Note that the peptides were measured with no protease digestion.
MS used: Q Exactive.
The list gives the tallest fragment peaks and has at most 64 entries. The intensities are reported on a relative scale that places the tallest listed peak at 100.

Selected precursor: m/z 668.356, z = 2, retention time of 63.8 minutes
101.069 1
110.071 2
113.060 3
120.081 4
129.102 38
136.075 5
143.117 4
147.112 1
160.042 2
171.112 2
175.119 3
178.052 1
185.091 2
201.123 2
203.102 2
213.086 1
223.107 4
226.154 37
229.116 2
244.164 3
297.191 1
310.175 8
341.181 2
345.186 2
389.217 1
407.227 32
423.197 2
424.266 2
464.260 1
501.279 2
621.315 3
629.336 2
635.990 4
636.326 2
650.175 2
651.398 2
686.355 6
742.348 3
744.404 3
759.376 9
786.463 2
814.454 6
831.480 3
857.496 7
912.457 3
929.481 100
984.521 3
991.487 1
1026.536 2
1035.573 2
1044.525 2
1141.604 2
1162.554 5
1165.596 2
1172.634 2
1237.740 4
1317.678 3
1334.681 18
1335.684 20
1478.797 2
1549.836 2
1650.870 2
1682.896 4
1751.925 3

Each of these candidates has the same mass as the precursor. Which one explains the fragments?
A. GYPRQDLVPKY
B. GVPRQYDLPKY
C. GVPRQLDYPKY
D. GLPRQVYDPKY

(D)
Matching b and y ions: 4 for A, 4 for B, 5 for C and 8 for D.

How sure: 99%
Identified fragments: 136.075 (imm Y) | 143.117 (a2) | 171.112 (b2) | 185.091 (internal-DP-CO) | 213.086 (internal-DP) | 226.154 (internal-PK) | 310.175 (y2) | 341.181 (internal-DPK) | 389.217 (y3-H2O) | 407.227 (y3) | 424.266 (b4) | 759.376 (internal-PRQVYD) | 786.463 (a7) | 814.454 (b7) | 929.481 (b8) | 1026.536 (b9) | 1165.596 (y9)